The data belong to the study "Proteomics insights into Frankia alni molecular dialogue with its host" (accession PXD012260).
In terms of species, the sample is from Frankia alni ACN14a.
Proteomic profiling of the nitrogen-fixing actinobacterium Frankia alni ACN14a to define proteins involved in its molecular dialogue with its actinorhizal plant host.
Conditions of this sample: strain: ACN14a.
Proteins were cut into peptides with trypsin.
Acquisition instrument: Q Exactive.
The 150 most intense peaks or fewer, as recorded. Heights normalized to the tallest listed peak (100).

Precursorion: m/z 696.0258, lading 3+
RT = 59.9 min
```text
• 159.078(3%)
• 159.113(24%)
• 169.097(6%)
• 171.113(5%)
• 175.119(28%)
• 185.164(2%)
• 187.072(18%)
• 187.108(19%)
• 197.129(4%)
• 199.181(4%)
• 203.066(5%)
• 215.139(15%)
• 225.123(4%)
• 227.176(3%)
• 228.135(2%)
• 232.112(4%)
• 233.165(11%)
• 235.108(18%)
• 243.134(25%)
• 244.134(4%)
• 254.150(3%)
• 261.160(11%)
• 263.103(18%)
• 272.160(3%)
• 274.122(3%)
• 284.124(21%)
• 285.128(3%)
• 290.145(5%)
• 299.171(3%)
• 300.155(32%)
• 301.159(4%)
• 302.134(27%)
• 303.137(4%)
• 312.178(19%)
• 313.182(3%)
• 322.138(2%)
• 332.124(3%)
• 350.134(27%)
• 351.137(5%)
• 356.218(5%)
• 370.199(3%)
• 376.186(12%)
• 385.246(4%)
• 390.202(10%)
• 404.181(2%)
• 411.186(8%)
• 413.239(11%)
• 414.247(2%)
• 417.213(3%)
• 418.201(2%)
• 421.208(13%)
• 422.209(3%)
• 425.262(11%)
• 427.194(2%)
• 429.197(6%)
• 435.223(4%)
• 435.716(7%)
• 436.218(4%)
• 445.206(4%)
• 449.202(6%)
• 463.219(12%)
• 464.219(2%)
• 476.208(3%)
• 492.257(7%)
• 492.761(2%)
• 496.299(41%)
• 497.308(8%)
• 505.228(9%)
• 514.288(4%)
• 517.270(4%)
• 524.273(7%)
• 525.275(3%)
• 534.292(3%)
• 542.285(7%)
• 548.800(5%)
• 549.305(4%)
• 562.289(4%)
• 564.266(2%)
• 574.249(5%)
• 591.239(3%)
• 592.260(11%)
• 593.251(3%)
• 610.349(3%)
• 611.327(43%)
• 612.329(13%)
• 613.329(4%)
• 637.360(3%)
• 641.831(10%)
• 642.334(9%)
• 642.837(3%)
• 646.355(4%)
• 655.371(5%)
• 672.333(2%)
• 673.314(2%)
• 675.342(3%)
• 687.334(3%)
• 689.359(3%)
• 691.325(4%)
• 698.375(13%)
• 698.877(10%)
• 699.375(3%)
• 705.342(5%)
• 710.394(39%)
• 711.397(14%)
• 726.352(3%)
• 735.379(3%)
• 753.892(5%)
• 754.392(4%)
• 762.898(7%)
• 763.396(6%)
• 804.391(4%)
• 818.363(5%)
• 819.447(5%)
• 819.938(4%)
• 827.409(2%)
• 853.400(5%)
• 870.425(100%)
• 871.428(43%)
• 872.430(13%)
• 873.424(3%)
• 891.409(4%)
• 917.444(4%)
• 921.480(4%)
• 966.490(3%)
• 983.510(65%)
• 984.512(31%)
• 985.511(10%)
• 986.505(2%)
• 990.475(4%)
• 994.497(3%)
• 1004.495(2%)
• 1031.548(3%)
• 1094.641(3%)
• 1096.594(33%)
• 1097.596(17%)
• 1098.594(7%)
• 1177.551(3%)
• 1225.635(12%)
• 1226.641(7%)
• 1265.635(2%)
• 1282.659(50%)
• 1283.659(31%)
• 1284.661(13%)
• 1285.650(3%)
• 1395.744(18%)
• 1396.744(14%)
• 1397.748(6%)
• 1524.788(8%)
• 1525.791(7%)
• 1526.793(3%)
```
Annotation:
y7	870.425
y8	983.510
y11	1282.659
y5	611.327
y7 isotope	871.428
y4	496.299
y6	710.394
y9	1096.594
ELG internal	300.155
y8 isotope	984.512
y11 isotope	1283.659
y1	175.119
b3	302.134
SDF internal	350.134
LE internal	243.134
a2	159.113
b3-18	284.124
b2	187.108
y2	312.178
DF-28 internal	235.108
GE internal	187.072
DF internal	263.103
y12	1395.744
y9 isotope	1097.596
LE-28 internal	215.139
y12 isotope	1396.744
y6 isotope	711.397
y5 isotope	612.329
a4	421.208
y11 2nd isotope	1284.661
y12^2+	698.375
y7 2nd isotope	872.430
y10	1225.635
SDFL internal	463.219
DFL internal	376.186
FL internal	261.160
LELG internal	413.239
FL-28 internal	233.165
y3	425.262
y8 2nd isotope	985.511
y12^2+ isotope	698.877
FLE internal	390.202
y11^2+	641.831
DFLE internal	505.228
y11^2+ isotope	642.334
y13	1524.788
y10 isotope	1226.641
y13 isotope	1525.791
y7^2+	435.716
y8^2+	492.257
y13^2+	762.898
y9 2nd isotope	1098.594
y12 2nd isotope	1397.748
y13^2+ isotope	763.396
b4	449.202
b2-18	169.097
ELGE internal	429.197
y9^2+	548.800
LG internal	171.113
LEL internal	356.218
SD internal	203.066
y13-18^2+	753.892
y7-17	853.400
SDF internal isotope	351.137
b6	691.325
y5 2nd isotope	613.329
LE-18 internal	225.123
ELG internal isotope	301.159
b3 isotope	303.137
y7^2+ isotope	436.218
LL-28 internal	199.181
b5	562.289
y13-18^2+ isotope	754.392
y9^2+ isotope	549.305
b9	990.475
a5	534.292
LL internal	227.176
SDF-18 internal	332.124
y12^2+ 2nd isotope	699.375
y13 2nd isotope	1526.793
a4 isotope	422.209
y2 isotope	313.182
y8-17	966.490
y11^2+ 2nd isotope	642.837
b3-18 isotope	285.128
LC(cam) internal	274.122
y8^2+ isotope	492.761
y11-17	1265.635
SDFL internal isotope	464.219
b6-18	673.314
ID: VSDFLELGELLC(cam)VDALHR
Confidence: confident
Modifications: carbamidomethylation on C12
Theoretical neutral mass: 2085.0565 Da
Error: -0.4 ppm
Share of listed intensity explained: 85%
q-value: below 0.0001
From protein: succinate dehydrogenase (sdhA, Q0RE27)
Protein positions: 567-584
Protein's organism: Frankia alni